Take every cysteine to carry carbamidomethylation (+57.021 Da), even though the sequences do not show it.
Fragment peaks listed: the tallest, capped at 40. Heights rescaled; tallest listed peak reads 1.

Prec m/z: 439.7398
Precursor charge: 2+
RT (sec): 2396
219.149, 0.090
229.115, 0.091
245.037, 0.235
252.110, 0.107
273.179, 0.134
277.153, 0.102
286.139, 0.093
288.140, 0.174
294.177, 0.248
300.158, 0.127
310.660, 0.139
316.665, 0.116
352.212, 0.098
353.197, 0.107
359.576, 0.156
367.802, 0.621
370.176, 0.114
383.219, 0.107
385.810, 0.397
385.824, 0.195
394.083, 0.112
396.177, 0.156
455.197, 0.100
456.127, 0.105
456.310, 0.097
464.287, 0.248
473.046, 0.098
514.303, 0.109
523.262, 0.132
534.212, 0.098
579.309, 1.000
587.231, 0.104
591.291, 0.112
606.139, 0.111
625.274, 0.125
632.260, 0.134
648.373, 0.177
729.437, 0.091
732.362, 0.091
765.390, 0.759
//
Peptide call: LWDLGFK
Match confidence: 0.98
Modified residues: none
Calculated monoisotopic mass: 877.4698 Da
Error: -5.4 ppm
Explained intensity: 34%
Bond coverage: 5 of 6
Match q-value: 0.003
Protein match: Bifunctional uridylyltransferase/uridylyl-removing enzyme (glnD, B8GWX0)
Protein positions: 148-154
Measured neutral mass: 877.465 Da
Cleavage: one end was not made by the enzyme
Residues whose order the peaks leave open: L4-G5
Fragment matches:
  579.309 y5
  765.390 y6
  294.177 y2
  464.287 y4
  277.153 y2-NH3
  286.139 int. DLG
  732.362 b6

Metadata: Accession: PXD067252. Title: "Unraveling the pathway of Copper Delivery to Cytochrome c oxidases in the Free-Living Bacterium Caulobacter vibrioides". Organism of origin: Caulobacter vibrioides NA1000. Recorded for this sample: strain: NA1000; material: whole cells. Enzyme used for proteolysis: trypsin. Measurements were performed with timsTOF Pro as the instrument.